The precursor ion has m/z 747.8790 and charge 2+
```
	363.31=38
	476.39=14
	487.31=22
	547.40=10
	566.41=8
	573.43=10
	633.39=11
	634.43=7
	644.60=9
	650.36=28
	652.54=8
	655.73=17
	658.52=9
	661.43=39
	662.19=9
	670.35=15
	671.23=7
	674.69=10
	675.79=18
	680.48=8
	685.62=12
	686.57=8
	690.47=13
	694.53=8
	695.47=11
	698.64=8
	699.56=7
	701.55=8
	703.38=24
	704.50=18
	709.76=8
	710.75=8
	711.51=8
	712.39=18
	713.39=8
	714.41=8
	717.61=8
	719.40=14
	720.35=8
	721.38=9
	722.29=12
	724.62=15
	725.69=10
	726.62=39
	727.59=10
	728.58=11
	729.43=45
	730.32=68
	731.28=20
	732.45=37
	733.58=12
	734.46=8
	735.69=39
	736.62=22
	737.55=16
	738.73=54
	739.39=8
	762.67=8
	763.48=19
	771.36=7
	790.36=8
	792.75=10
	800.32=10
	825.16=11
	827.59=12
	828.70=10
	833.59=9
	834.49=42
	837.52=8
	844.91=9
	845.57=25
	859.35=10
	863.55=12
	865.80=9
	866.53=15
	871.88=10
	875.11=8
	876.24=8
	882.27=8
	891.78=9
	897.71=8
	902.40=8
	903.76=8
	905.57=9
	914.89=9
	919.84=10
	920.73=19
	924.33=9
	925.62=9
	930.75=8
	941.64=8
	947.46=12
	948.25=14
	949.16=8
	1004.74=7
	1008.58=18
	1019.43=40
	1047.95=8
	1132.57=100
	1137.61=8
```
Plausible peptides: {"(ac)-MLAEYIANALSEK": 0.99}
Precursor error: -0.1 ppm
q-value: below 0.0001
Precursor neutral mass: 1493.743 Da
Stretches of unproven order: M1-A3, S11-K13
What each peak is:
363.31,y3
476.39,y4
487.31,b4
547.40,y5
650.36,b5
661.43,y6
714.41,y7-H2O
732.45,y7
733.58,y7 M+1
738.73,precursor-H2O^2+
763.48,b6
834.49,b7
845.57,y8
1008.58,y9
1019.43,b9
1132.57,b10
1137.61,y10

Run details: The sample under study is from Magallana gigas. Experimental condition: material: gill mitochondria; extract: phosphoprotein-enriched mitochondrial proteins. Protease for the digest: trypsin. How were the ions fragmented? By CID. Fragment m/z values are accurate only to about 0.5.